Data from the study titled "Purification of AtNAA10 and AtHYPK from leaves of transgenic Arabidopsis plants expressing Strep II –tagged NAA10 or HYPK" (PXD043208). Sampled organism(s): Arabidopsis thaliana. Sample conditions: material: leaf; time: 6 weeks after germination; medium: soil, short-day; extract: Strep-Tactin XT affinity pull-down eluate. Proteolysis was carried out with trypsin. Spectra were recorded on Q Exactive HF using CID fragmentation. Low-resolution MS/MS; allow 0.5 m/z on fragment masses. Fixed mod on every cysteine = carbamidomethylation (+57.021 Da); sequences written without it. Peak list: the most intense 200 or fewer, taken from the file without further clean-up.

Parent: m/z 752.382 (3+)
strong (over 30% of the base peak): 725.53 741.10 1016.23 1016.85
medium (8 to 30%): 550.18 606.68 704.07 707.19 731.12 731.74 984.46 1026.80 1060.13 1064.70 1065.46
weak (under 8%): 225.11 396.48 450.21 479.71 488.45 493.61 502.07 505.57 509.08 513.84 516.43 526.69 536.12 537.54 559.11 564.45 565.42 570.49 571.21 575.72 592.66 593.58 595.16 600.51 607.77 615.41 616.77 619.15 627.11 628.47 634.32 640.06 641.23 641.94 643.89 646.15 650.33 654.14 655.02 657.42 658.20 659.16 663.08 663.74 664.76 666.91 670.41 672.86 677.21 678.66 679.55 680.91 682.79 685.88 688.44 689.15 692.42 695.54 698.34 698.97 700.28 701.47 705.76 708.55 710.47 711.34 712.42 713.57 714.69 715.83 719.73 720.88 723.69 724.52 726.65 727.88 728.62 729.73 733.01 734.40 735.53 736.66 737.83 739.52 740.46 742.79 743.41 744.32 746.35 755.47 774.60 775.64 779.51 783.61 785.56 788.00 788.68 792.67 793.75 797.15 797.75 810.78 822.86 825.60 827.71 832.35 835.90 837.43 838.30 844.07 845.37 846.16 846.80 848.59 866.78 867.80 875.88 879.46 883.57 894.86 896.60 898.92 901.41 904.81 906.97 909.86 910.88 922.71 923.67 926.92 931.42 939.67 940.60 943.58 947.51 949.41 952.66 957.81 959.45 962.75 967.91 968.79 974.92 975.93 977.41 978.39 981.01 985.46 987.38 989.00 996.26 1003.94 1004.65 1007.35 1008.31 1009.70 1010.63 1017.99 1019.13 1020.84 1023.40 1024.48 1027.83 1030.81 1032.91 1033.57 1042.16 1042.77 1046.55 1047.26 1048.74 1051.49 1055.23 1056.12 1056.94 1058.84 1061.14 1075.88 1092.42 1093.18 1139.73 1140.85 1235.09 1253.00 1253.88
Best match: HSPNSLETHLLSFEVNM[Oxidation]RK - 99%
Modifications: oxidation on M17; Elemental formula: C97H155N29O31S; Calculated monoisotopic mass: 2254.1165 Da
Marked peaks: 225.11 (b2); 550.18 (b10-18^2+ or b10-17^2+); 606.68 (b11-18^2+ or b11-17^2+); 615.41 (b11^2+); 704.07 (b18^3+); 707.19 (y18^3+); 1016.23 (y17^2+); 1026.80 (y8); 1027.83 (y8 13C); 1055.23 (b18^2+); 1139.73 (y9); 1140.85 (y9 13C)